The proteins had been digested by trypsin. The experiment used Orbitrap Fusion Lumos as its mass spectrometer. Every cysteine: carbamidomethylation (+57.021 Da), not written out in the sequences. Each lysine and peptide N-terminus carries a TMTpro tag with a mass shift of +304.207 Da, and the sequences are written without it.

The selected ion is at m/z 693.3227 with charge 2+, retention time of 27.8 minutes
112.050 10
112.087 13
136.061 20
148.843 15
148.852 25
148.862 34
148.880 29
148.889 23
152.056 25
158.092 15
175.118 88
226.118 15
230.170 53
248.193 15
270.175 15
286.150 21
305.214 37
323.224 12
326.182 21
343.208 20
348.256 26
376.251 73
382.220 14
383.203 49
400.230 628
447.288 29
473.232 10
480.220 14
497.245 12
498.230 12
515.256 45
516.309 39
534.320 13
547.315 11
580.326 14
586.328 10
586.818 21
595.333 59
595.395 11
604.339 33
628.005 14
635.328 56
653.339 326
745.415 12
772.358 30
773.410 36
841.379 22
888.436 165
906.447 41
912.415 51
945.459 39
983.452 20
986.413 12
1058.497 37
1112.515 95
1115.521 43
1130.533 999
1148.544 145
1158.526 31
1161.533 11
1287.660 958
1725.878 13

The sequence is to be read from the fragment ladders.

At charge 2+, a precursor m/z of 693.3227 gives a neutral mass of 1384.631 Da.

y series | from C-terminus | start H2O + H+ (19.018):
y1 175.118: +156.100 = R
y3 343.208: +168.090 = maybe A + P; order not shown
y4 400.230: +57.022 = G
y5 515.256: +115.026 = D
y7 772.358: +257.102 = maybe A + W, or C(+57.02) + P, or E + Q; order not shown
Delta mass, final y ion to intact peptide (MH+): 613.28 = an open gap

b series, N-terminal residue first, counted from a proton (1.007):
b1 376.251: +375.244 = A with the terminal +304.21
b2 447.288: +71.037 = A
b ion 986.413: +539.125 = an open gap

Given the precursor mass, the b ion at 447.288 and the y ion at 772.358 break bonds that are 167.00 apart: S(+79.97)

What the steps support is AAS(ph)[257.102]DG[168.090]R; they leave the rest open.

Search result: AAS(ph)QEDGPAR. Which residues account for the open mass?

QE accounts for the 257.102 gap (calc. 257.101).
PA accounts for the 168.090 gap (calc. 168.090).
The peptide's calculated mass is 1384.631 Da.

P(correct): 0.99
Ions assigned: imm. R-NH3 112.087; y(1)-NH3 158.092; y(1) 175.118; int(GPA) 226.118; cleaved tag 305.214; y(3)-NH3 326.182; y(3) 343.208; a(1) 348.256; b(1) 376.251; y(4)-H2O 382.220; y(4)-NH3 383.203; y(4) 400.230; b(2) 447.288; y(5)-H2O 497.245; y(5)-NH3 498.230; y(5) 515.256; b(3)-H3PO4 516.309; y(7) 772.358; b(5)-H3PO4 773.410; y(8)-H3PO4 841.379; b(6)-H3PO4 888.436; y(9)-H3PO4 912.415; b(7)-H3PO4 945.459; b(6) 986.413